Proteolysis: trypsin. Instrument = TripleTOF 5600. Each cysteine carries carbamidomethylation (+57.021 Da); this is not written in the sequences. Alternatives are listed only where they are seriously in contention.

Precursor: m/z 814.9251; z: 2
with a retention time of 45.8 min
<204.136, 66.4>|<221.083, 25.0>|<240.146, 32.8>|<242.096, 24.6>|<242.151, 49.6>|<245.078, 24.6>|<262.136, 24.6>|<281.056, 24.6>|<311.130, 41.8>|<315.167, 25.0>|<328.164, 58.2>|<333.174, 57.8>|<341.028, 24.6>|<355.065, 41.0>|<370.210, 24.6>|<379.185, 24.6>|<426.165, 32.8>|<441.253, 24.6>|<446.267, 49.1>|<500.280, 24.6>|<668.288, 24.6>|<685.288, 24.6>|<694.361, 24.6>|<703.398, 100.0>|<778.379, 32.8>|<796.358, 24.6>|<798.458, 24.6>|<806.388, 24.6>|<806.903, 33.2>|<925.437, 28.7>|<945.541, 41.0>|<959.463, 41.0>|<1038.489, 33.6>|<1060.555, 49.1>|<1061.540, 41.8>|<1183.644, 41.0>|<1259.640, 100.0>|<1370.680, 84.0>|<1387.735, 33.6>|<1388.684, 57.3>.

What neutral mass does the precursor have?
From (m/z − 1.00728) × 2 we get 1627.836 Da.

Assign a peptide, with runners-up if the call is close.
  LQQAQDEIKELEGK (very high)

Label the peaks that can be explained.
703.398: y6 | 1259.640: y11 | 1370.680: y12-17 | 204.136: y2 | 328.164: int QQA | 333.174: y3 | 242.151: b2 | 446.267: y4 | 1060.555: y9 | 945.541: y8 | 315.167: y3-18 | 441.253: b4 | 245.078: int DE | 370.210: b3 | 694.361: y12^2+ | 796.358: b7-17 | 798.458: y7-18

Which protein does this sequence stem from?
Sorting nexin-2 (GSONMT00060818001, A0A060XJE2), residues 1225 to 1238 (other genes whose proteins hold it: 1).

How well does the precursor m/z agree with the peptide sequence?
Expected m/z 814.9281; deviation -3.7 ppm.

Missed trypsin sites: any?
Missed cleavage count: 1; located after K9.

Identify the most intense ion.
m/z 703.398 corresponds to y6, i.e. the last 6 residues (KELEGK), charge 1+.